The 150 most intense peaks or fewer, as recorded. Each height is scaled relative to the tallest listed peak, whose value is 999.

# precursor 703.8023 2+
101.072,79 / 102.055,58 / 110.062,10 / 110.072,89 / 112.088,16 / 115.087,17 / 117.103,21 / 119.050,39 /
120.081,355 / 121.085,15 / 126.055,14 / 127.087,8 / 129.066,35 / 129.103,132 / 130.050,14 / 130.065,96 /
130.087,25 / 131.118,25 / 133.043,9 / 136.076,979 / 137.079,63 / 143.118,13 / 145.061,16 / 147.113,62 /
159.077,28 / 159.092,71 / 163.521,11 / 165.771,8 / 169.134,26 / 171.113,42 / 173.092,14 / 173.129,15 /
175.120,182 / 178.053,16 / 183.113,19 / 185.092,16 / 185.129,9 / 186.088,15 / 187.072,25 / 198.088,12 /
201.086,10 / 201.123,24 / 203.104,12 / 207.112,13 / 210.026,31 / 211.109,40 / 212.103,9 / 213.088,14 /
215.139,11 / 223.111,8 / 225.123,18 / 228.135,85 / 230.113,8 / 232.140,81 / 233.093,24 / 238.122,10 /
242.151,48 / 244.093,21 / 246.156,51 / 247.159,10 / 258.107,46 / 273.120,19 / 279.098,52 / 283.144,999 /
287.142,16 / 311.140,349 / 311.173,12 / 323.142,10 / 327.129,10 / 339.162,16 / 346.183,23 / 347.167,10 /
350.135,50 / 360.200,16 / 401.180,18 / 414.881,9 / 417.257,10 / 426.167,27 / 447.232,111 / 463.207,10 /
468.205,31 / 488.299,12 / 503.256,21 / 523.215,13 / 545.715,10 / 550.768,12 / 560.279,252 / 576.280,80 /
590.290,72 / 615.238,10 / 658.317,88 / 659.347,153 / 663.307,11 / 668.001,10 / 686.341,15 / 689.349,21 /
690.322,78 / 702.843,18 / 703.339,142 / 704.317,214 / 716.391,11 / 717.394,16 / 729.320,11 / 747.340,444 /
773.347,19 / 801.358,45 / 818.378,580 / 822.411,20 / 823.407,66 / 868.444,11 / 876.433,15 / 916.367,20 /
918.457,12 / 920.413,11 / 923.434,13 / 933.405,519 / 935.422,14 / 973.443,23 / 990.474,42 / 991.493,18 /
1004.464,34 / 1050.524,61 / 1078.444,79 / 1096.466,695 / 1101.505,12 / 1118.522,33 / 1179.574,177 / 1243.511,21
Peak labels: {"175.120": "y(1) +R", "232.140": "y(2) +G", "346.183": "y(3) +N", "447.232": "y(4) +T", "576.280": "y(5) +E", "690.322": "y(6) +N", "747.340": "y(7) +G", "818.378": "y(8) +A", "933.405": "y(9) +D", "1096.466": "y(10) +Y", "311.140": "b(2) +YF", "801.358": "y(8)-NH3", "401.180": "y(8)-NH3^2", "283.144": "a(2)", "101.072": "internal AG-CO", "129.066": "internal AG", "159.077": "internal DA-CO", "187.072": "internal DA", "244.093": "internal NE", "273.120": "internal TNG", "279.098": "internal YD", "350.135": "internal YDA", "426.167": "internal FYD", "102.055": "imm. E", "112.088": "imm. R-NH3", "120.081": "imm. F", "136.076": "imm. Y", "121.085": "imm. F M+1", "137.079": "imm. Y M+1"}
Proposed sequence: YFYDAGNETNGR (99%)
Mods: none
Chemical formula: C61H83N17O22
Calculated mass: 1405.5899 Da
Mass error: +0.1 ppm
Explained intensity: 65%
Cleavages seen: 10 of 11
Source protein: Protein kinase, putative (Tb10.70.4100, Q38BR3)
Species: Trypanosoma brucei
Neutral mass: 1405.590 Da

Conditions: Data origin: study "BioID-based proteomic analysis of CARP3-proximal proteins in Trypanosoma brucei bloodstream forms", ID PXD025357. The sample is from Trypanosoma brucei. Experimental condition: material: cells; time: bloodstream form. The proteins underwent trypsin digestion. Spectra were acquired on Q Exactive. Peaks come from MaxQuant's processed lists, in which most multiply charged fragments are given as 1+.